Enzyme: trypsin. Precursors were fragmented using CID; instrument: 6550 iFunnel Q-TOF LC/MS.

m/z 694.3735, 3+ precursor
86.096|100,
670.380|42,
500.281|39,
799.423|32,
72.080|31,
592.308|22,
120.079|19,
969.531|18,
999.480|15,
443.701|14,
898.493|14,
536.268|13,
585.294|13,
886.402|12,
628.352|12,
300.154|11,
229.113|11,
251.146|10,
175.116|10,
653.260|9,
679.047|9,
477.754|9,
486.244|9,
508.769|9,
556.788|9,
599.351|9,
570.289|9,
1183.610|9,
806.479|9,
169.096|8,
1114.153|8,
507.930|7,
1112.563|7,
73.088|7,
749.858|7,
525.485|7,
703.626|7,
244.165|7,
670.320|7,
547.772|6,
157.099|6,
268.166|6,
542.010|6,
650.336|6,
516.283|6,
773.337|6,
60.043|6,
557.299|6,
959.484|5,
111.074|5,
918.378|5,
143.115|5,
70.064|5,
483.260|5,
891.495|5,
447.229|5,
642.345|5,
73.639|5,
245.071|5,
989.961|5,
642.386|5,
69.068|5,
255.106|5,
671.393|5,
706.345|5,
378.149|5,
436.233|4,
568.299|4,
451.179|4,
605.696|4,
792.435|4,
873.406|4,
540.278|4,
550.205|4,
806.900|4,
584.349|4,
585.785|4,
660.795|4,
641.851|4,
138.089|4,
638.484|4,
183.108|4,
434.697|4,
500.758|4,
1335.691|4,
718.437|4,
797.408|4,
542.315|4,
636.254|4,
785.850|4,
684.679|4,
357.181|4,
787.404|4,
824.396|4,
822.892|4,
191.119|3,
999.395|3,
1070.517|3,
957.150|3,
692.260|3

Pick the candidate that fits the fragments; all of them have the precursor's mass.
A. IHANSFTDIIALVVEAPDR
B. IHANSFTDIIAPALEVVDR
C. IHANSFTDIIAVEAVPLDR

C fits best. b and y ions that find a matching peak: 13 for A, 14 for B and 18 for C.

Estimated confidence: firm, 99%
Matched peaks:
m/z 60.04: imm. S
m/z 70.06: imm. P
m/z 72.08: imm. V
m/z 86.10: imm. L/I
m/z 120.08: imm. F
m/z 175.12: y1+
m/z 251.15: b2+
m/z 268.17: int AVP
m/z 300.15: int AVE
m/z 434.70: b8-H2O++
m/z 436.23: b4+
m/z 443.70: b8++
m/z 451.18: int SFTD
m/z 483.26: y4-NH3+
m/z 500.28: y4+
m/z 547.77: b10-H2O++
m/z 556.79: b10++
m/z 592.31: b11++
m/z 599.35: y5+
m/z 641.85: b12++
m/z 670.32: b6+
m/z 670.38: y6+
m/z 799.42: y7+
m/z 886.40: b8+
m/z 898.49: y8+
m/z 969.53: y9+
m/z 999.48: b9+
m/z 1112.56: b10+
m/z 1183.61: b11+